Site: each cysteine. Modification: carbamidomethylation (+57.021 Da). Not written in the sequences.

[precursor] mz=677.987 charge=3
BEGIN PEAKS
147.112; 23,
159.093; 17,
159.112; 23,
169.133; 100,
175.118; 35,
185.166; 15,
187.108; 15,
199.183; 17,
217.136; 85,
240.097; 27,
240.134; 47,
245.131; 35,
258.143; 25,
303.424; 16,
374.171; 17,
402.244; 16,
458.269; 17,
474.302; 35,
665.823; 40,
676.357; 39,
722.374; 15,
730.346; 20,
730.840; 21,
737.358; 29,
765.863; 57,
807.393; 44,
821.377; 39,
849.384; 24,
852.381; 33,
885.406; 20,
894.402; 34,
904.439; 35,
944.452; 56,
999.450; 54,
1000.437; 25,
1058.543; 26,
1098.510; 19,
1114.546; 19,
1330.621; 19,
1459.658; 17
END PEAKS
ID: LMEQAESEGLHMSDVLSR (very strong)
Modified residues: none; Formula: C83H138N24O31S2; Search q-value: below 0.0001; Protein match: ATP-binding SNF2 helicase or protein kinase (BATR1942_16070, A0ABM5M250); Residues: 375-392; Precursor neutral mass: 2030.939 Da; Order taken from the database: L1-M2, S7-E8, G9-L10, S13-D14, V15-S17
Peak identities:
BEGIN PEAKS
147.112; 23 (?),
159.093; 17 (?),
159.112; 23 (?),
169.133; 100 (?),
175.118; 35 (y1),
185.166; 15 (?),
187.108; 15 (?),
199.183; 17 (?),
217.136; 85 (a2),
240.097; 27 (?),
240.134; 47 (?),
245.131; 35 (b2),
258.143; 25 (?),
303.424; 16 (?),
374.171; 17 (b3),
402.244; 16 (?),
458.269; 17 (?),
474.302; 35 (y4),
665.823; 40 (y12++),
676.357; 39 (y6),
722.374; 15 (?),
730.346; 20 (y13++),
730.840; 21 (?),
737.358; 29 (?),
765.863; 57 (y14++),
807.393; 44 (y7),
821.377; 39 (y15-NH3++),
849.384; 24 (?),
852.381; 33 (?),
885.406; 20 (y16-H2O++),
894.402; 34 (y16++),
904.439; 35 (?),
944.452; 56 (y8),
999.450; 54 (?),
1000.437; 25 (?),
1058.543; 26 (?),
1098.510; 19 (?),
1114.546; 19 (y10),
1330.621; 19 (y12),
1459.658; 17 (y13)
END PEAKS

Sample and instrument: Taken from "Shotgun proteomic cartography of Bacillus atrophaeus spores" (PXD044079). Material from Bacillus atrophaeus ATCC 9372 was analysed. The sample: strain: ATCC 9372; material: spores; extract: SDS-PAGE single band, trypsin digest. The proteins underwent trypsin digestion. Instrument for these spectra: Q Exactive HF.